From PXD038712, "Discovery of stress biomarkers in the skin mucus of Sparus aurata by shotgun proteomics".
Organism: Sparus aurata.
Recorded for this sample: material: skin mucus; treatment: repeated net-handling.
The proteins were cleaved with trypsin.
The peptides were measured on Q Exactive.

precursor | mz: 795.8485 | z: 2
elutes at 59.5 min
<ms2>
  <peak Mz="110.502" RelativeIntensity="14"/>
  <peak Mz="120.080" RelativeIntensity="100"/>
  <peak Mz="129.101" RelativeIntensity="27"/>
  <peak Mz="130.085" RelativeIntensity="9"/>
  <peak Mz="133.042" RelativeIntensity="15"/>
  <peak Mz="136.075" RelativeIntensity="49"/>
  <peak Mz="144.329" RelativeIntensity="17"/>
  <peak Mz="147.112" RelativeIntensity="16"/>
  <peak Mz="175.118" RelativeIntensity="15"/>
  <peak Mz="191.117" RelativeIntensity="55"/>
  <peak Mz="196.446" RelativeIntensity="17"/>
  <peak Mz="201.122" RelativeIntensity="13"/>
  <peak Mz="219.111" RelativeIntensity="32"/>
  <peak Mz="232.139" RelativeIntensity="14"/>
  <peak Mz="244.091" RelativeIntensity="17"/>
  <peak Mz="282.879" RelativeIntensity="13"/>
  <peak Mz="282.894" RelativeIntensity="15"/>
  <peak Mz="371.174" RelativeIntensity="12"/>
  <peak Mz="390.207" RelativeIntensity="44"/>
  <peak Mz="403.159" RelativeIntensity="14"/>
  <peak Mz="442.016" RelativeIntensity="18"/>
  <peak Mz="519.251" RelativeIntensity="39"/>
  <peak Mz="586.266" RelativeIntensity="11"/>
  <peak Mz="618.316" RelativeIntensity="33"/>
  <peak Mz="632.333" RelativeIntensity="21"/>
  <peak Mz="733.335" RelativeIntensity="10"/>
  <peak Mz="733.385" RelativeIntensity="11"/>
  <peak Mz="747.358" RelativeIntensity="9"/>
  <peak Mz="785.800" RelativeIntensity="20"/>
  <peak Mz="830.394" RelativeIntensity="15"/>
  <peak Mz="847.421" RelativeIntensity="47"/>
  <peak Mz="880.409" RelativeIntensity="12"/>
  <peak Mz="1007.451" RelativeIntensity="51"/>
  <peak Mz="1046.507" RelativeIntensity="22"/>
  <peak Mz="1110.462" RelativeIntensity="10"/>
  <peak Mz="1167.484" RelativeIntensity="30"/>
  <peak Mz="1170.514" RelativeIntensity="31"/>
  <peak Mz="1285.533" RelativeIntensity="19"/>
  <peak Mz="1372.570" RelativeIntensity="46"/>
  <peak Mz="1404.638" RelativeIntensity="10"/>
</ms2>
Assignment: FASDYC[+57.0215]NTIEGTGR (0.99)
Molecular formula: C66H99N19O25S | Theoretical neutral mass: 1589.6780 Da | Share of listed intensity explained: 64% | Bond coverage: 11 of 13 | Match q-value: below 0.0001 | Protein: Dynamin-1-like protein (si:dkey-32e23.4, A0A671V925) | Protein's organism: Sparus aurata | Observed mass: 1589.682 Da
Peaks accounted for:
120.08  imm. F
133.04  imm. C(cam)
136.08  imm. Y
175.12  y1
191.12  a2
219.11  b2
232.14  y2
390.21  y4
403.16  b4-H2O
519.25  y5
632.33  y6
733.39  y7
830.39  y8-NH3
847.42  y8
1007.45  y9
1170.51  y10
1285.53  y11
1372.57  y12